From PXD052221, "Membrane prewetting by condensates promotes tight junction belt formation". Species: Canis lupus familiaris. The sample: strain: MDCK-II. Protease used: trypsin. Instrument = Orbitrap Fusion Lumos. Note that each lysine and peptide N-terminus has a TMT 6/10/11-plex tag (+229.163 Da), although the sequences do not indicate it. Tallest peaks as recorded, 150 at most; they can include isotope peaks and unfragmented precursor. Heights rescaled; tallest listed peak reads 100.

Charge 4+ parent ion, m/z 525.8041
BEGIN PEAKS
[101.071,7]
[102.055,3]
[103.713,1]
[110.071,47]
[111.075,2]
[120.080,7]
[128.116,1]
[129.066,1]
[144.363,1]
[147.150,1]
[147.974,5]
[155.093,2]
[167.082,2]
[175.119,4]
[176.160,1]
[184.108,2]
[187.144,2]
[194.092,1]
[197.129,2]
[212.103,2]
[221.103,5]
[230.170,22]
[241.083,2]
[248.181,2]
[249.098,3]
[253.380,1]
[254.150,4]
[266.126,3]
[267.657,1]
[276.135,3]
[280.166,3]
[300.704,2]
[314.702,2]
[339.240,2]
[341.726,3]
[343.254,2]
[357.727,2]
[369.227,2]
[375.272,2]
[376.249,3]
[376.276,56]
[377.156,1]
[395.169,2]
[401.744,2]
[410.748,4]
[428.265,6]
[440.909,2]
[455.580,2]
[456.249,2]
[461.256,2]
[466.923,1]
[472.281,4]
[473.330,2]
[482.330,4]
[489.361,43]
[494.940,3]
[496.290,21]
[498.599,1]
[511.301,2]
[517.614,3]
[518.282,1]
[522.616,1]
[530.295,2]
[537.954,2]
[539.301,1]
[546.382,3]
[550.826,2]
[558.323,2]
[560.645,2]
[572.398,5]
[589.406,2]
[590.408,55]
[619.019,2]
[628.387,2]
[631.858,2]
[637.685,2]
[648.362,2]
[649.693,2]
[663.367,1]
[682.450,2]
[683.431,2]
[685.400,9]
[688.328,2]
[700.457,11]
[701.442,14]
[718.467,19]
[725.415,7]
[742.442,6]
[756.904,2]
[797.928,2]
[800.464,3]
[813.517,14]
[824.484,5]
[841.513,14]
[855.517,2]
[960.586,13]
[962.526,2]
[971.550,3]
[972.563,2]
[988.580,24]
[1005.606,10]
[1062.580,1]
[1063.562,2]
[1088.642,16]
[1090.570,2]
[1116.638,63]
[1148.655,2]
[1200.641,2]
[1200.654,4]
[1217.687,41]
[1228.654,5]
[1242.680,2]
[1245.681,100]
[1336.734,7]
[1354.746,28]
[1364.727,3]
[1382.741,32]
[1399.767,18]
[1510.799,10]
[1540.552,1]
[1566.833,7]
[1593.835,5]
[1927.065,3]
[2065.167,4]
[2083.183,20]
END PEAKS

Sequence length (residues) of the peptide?
Residue count: 13.

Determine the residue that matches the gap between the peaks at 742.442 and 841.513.
The gap comes to 99.071. The residue that fits is valine (V), residue mass 99.068.

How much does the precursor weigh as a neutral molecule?
2099.187 Da, i.e. (m/z − 1.00728) × 4.

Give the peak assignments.
376.276 is y1 +K, 489.361 is y2 +L, 590.408 is y3 +T, 718.467 is y4 +Q, 428.265 is y5^2 +H, 343.254 is b1 +L, 314.702 is b3^2 +RE, 742.442 is b4 +N, 841.513 is b5 +V, 988.580 is b6 +F, 1116.638 is b7 +Q, 1245.681 is b8 +E, 1382.741 is b9 +H, 1510.799 is b10 +Q, 537.954 is b11^3 +T, 572.398 is y3-18, 700.457 is y4-18, 701.442 is y4-17, 1242.680 is y8-17, 482.330 is b2-17, 725.415 is b4-17, 824.484 is b5-17, 971.550 is b6-17, 1228.654 is b8-17, 1364.727 is b9-18, 1593.835 is b11-18, 813.517 is a5, 960.586 is a6, 1088.642 is a7, 1217.687 is a8, 1354.746 is a9, 266.126 is internal-HQ, 276.135 is internal-FQ, 377.156 is internal-QEH-18, 395.169 is internal-QEH, 101.071 is Imm-Q, 102.055 is Imm-E, 110.071 is Imm-H, 120.080 is Imm-F, 230.170 is tag ion, 111.075 is Imm-H 13C

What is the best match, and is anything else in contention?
{"LRENVFQEHQTLK": "very strong"}